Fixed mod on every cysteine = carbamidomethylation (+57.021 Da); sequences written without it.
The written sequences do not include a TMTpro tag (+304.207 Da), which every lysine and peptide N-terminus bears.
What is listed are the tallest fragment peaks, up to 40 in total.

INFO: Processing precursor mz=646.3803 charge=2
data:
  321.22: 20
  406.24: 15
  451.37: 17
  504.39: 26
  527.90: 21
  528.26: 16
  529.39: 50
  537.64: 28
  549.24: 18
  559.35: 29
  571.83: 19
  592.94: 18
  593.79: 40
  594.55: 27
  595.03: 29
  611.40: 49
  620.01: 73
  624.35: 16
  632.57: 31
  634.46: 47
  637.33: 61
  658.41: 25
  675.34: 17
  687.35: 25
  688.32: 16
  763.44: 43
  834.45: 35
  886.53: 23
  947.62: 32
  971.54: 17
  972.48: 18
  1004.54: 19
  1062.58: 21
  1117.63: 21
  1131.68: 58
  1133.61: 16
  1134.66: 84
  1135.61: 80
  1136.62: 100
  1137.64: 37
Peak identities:
529.39	y5
658.41	y6 +E
886.53	y8 +VE
406.24	b1 +T
634.46	b3 +VE
763.44	b4 +E
834.45	b5 +A
947.62	b6 +I
1004.54	b7 +G
1117.63	b8 +L
637.33	precursor-H2O^2
Candidate: TVEEAIGLR
Confidence: 60%
Next best: TLDEAAVLR (confidence 40%)
Another sequence also explains some of the peaks.
Precursor neutral mass: 1290.746 Da

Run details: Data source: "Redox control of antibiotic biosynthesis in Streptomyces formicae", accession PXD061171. The analysed material came from Streptomyces formicae. The sample: material: whole-cell biomass; medium: SFM agar; time: 5 days growth. enzyme=trypsin. Instrument = Orbitrap Eclipse; fragmentation = CID. Fragment masses are of low resolution, good to about 0.5 m/z.